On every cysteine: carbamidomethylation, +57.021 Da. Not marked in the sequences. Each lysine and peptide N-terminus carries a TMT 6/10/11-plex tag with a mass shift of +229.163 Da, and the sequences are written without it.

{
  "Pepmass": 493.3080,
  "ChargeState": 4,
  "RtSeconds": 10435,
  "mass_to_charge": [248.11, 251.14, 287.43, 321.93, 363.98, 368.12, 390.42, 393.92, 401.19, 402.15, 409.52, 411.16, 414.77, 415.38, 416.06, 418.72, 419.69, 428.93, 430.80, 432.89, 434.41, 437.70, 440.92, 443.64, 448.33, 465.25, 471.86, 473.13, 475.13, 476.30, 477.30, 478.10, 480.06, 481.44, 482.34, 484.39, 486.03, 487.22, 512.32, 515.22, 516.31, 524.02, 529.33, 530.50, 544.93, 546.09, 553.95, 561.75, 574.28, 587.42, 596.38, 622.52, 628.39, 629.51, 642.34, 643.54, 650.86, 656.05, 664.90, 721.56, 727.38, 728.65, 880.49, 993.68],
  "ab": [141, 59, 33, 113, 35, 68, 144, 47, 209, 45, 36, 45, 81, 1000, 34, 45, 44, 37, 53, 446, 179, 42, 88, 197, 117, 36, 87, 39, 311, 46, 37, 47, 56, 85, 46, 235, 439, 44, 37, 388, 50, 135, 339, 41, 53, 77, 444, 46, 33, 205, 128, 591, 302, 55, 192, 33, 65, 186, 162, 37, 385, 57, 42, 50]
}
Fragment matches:
  401.19 y3 +LLR
  529.33 y4 +Q
  642.34 y5 +L
  321.93 y5(2+)
  390.42 y6(2+) +H
  880.49 y7 +T
  440.92 y7(2+)
  993.68 y8 +L
  553.95 y9(2+) +I
  622.52 y10(2+) +H
  415.38 y10(3+)
  448.33 y11(3+) +V
  486.03 y12(3+) +L
  515.22 b3 +VAD
  628.39 b4 +L
  727.38 b5 +V
  432.89 b6(2+) +H
  596.38 b9(2+) +ILT
  664.90 b10(2+) +H
  443.64 b10(3+)
  721.56 b11(2+) +L
  481.44 b11(3+)
  524.02 b12(3+) +Q
  587.42 b9-18(2+)
  656.05 b10-18(2+)
  402.15 y3 isotope
  516.31 b3 isotope
  530.50 y4 isotope
  629.51 b4 isotope
Matches:
1. VADLVHILTHLQLLR [0.99]
Modified residues: only the fixed ones
Precursor error: -0.5 ppm
Share of listed intensity explained: 74%
Species: Homo sapiens
Stretches of unproven order: V1-D3, L13-R15

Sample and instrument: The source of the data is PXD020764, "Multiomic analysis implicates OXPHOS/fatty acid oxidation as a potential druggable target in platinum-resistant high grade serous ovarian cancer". Species of origin: Homo sapiens. The sample: material: cells; health: high grade serous ovarian cancer; extract: acetyl-lysine peptide enrichment (acetylome); multiplexed conditions: cell line pairs (platinum-sensitive and resistant), carboplatin 8 h, 24 h or vehicle, plus bridge channel. Peptides were produced with trypsin as the protease. Instrument and fragmentation method: Orbitrap Fusion, CID. The fragment scans are low resolution (about ±0.5 m/z).